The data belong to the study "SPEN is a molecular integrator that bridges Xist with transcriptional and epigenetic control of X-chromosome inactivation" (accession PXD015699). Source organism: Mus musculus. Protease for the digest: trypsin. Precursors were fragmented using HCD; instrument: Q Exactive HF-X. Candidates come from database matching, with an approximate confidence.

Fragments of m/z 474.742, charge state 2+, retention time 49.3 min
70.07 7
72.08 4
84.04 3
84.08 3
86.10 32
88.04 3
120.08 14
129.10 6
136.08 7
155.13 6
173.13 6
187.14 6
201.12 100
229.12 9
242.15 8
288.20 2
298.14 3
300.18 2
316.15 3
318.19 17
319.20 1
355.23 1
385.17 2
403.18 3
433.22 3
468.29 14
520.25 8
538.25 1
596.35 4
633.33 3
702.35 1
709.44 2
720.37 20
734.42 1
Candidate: DISLDSYK[Label:13C(6)15N(2)]
Estimated probability: 95%
Formula: C35[13C]6H65N7[15N]2O16
Explained intensity: 71%
Bonds covered: 5 of 7
Protein match: LEK1 (Cenpf, Q155P7)
Residues: 1205-1212
Precursor neutral mass: 947.469 Da
Residues whose order the peaks leave open: D1-I2, D5-S6
Labelled peaks: 155.13 [y1]; 318.19 [y2]; 520.25 [y4]; 633.33 [y5]; 720.37 [y6]; 229.12 [b2]; 316.15 [b3]; 300.18 [y2-H2O]; 702.35 [y6-H2O]; 298.14 [b3-H2O]; 88.04 [a1]; 201.12 [a2]; 403.18 [int(SLDS)]; 86.10 [Imm-L/I]; 136.08 [Imm-Y]